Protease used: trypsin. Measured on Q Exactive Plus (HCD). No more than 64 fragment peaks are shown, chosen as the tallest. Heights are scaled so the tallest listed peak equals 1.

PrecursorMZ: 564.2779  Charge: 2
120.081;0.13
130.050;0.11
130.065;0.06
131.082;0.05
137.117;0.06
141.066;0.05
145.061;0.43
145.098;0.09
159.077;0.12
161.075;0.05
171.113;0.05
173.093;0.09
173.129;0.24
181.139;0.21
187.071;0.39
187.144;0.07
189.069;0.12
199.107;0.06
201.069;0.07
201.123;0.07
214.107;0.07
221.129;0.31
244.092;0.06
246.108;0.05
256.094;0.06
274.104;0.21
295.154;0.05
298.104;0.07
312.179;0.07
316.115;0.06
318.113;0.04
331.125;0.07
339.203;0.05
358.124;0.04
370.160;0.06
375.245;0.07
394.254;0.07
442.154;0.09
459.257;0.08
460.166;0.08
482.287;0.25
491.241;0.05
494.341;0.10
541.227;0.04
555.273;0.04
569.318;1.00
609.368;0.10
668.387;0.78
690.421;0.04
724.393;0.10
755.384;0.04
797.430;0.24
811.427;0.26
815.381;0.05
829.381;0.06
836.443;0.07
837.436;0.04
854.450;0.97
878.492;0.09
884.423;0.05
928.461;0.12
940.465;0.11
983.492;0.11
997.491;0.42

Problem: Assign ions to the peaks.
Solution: {"y(1)": 181.139, "y(2)": 312.179, "y(4)": 482.287, "y(5)": 569.318, "y(6)": 668.387, "y(7)": 797.430, "y(8)": 854.450, "y(9)": 983.492, "b(2)": 145.061, "b(3)": 274.104, "b(4)": 331.125, "b(5)": 460.166, "y(2)-NH3": 295.154, "y(8)-H2O": 836.443, "b(3)-H2O": 256.094, "b(5)-H2O": 442.154, "b(6)-H2O": 541.227, "a(3)": 246.108, "precursor-H2O++": 555.273, "int GE-CO": 159.077, "int GL": 171.113, "int GE": 187.071, "int GEG": 244.092, "int EGE-H2O": 298.104, "int EGE": 316.115}

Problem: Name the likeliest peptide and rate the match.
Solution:
- SGEGEVSGLMR[Label:13C(6)] (99%)

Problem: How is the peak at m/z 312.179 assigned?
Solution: The m/z 312.179 peak is y(2), meaning the last 2 residues (MR), charge 1+.